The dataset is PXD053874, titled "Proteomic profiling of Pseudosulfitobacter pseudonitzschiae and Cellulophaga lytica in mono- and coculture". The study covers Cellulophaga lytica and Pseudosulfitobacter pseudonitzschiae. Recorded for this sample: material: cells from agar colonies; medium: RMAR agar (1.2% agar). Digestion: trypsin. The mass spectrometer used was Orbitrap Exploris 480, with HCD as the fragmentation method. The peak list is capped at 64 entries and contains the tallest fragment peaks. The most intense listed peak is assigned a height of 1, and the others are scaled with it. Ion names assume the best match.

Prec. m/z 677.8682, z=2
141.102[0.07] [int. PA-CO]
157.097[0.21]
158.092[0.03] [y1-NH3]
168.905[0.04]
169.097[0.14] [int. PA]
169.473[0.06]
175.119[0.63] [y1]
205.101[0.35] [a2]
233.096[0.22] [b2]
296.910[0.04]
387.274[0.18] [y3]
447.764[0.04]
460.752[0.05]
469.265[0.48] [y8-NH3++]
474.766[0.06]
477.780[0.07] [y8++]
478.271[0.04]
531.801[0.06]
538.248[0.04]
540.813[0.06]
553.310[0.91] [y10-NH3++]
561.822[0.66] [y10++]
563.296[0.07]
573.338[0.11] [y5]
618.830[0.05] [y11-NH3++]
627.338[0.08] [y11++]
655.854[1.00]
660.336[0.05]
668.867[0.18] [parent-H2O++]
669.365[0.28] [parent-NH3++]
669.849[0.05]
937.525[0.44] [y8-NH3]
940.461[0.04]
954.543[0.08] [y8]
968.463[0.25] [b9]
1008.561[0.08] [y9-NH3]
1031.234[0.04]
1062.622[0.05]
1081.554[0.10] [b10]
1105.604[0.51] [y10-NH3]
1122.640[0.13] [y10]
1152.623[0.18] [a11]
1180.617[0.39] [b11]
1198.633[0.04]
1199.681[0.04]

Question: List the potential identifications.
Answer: TMPAPQRGEIVR
Confidence: 0.99
Other possibilities: none in contention